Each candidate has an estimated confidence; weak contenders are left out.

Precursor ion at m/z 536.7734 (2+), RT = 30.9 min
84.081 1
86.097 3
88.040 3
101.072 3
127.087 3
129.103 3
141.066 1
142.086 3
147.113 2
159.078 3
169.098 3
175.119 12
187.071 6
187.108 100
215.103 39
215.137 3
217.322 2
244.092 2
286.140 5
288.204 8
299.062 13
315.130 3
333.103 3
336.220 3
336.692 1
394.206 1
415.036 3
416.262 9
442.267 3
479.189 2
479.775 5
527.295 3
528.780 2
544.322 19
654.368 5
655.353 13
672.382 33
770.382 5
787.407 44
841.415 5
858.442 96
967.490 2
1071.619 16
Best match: DVADQQQLR
Confidence: 0.99
Runners-up: n/a
PTMs: none; Calculated monoisotopic mass: 1071.5309 Da; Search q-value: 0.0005; From protein: 15-hydroxyprostaglandin dehydrogenase [NAD(+)] (HPGD, P15428); Organism: Homo sapiens
Ion assignments: 86.097 L/I immonium; 88.040 a1; 101.072 Q immonium; 159.078 AD-CO internal; 175.119 y1; 187.071 AD internal; 187.108 a2; 215.103 b2; 244.092 DQ internal; 286.140 b3; 288.204 y2; 315.130 ADQ internal; 336.692 y5²⁺; 394.206 y6²⁺; 416.262 y3; 527.295 y4-NH3; 544.322 y4; 655.353 y5-NH3; 672.382 y5; 770.382 y6-NH3; 787.407 y6; 841.415 y7-NH3; 858.442 y7

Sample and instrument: Material from Homo sapiens was analysed. Sample details: extract: MHC class I immunoprecipitated peptides. The analysis was done without digesting the sample with a protease. Note that the instrument was orbitrap.